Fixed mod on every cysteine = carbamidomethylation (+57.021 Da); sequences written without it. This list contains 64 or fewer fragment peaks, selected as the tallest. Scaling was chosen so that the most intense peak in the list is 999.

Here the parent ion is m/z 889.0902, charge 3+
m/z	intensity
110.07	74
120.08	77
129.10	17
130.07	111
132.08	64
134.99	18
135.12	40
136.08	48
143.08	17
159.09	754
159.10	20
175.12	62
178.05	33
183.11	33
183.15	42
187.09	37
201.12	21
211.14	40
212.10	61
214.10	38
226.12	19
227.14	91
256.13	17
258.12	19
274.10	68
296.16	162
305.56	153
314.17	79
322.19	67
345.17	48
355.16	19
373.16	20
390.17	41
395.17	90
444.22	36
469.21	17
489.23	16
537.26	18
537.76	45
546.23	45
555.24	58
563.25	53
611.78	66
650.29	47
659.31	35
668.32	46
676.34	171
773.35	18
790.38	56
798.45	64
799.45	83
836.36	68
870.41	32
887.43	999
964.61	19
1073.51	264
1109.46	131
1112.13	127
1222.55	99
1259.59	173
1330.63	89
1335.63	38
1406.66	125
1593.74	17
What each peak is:
- 175.12: y1 +R
- 322.19: y2 +F
- 226.12: y3^2+ +E
- 676.34: y5 +PQ
- 790.38: y6 +N
- 887.43: y7 +P
- 444.22: y7^2+
- 1073.51: y8 +W
- 537.26: y8^2+
- 1259.59: y9 +W
- 1330.63: y10 +A
- 395.17: b4
- 563.25: b6 +PA
- 650.29: b7 +S
- 836.36: b8 +W
- 469.21: b9^2+ +T
- 1109.46: b11 +GD
- 555.24: b11^2+
- 1222.55: b12 +L
- 611.78: b12^2+
- 1335.63: b13 +L
- 668.32: b13^2+
- 1406.66: b14 +A
- 659.31: y5-NH3
- 773.35: y6-NH3
- 870.41: y7-NH3
- 546.23: b11-H2O^2+
- 212.10: internal PN
- 256.13: internal PAS
- 258.12: internal AW
- 274.10: internal TGD
- 345.17: internal WW-CO
- 355.16: internal PQE
- 373.16: internal WW
- 110.07: imm. H
- 120.08: imm. F
- 159.09: imm. W
Candidate: HEGAPASWTGDLLAWWPNPQEFR (high, 99%)
Mass error: -0.8 ppm
Explained intensity: 73%
Cleavages seen: 16 of 22
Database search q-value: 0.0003
Stretches of unproven order: H1-A4, P5-A6, G10-D11, P19-Q20

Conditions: The sample comes from Mus musculus. Recorded for this sample: treatment: pulsed SILAC heavy lysine diet. Protein cleavage by trypsin. MS/MS fragmentation: HCD.